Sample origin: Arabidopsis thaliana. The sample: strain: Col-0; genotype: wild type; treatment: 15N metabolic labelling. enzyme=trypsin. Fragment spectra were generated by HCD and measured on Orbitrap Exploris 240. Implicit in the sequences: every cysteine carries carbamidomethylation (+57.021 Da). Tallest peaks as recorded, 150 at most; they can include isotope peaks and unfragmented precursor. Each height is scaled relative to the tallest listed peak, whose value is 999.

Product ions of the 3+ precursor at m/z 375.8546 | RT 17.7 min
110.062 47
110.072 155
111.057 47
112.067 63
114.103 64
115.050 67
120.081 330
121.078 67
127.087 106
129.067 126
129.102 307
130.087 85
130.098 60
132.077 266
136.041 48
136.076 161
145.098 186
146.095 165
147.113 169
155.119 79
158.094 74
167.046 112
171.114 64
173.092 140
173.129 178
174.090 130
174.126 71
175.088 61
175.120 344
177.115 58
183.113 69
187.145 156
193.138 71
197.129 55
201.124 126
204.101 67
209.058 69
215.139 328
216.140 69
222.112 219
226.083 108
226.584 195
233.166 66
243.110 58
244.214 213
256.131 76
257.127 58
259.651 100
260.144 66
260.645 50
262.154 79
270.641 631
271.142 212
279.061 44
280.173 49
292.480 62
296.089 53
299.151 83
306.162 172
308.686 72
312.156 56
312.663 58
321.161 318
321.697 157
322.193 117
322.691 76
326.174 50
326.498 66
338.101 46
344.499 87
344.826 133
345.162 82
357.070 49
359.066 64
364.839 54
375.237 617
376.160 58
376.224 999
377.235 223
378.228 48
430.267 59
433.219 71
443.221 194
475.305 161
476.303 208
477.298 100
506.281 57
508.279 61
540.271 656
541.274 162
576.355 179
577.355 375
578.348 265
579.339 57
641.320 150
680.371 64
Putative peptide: NQEITPHMR
Certainty: near certain
Molecular formula: C46H76N16O15S
Theoretical neutral mass: 1124.5397 Da
Intensity explained: 26%
Precursor neutral mass: 1124.542 Da
Residues whose order the peaks leave open: N1-Q2, E3-I4
Peaks accounted for:
ion	m/z
immonium H	110.072
y1-17	158.094
y1	175.120
y3^2	222.112
b2-17	226.083
b2	243.110
y4^2	270.641
y4^2 isotope	271.142
y2	306.162
y5-18^2	312.156
y5^2	321.161
y7-18^2	433.219
y3	443.221
y4	540.271
y4 isotope	541.274
y5	641.320